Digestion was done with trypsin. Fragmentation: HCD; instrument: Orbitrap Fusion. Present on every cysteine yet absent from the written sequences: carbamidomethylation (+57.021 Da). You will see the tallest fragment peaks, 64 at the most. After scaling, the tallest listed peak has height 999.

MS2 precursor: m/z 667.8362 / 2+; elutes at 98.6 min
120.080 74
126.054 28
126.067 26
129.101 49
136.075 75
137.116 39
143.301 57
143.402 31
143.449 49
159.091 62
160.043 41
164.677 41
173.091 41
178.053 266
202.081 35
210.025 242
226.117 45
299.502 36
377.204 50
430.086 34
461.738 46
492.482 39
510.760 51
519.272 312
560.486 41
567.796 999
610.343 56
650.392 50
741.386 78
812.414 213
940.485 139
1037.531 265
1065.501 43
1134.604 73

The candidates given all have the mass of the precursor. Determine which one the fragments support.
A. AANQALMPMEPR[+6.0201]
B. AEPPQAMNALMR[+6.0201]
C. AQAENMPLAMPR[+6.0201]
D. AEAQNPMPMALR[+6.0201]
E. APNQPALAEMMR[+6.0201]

It is B, AEPPQAMNALMR[+6.0201].

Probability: 99%
Peak annotations: 567.80 y10 2+, 519.27 y9 2+, 1037.53 y9, 812.41 y7, 940.49 y8, 741.39 y6, 1134.60 y10, 610.34 y5, 510.76 y9-NH3 2+, 226.12 internal-PQ, 173.09 a2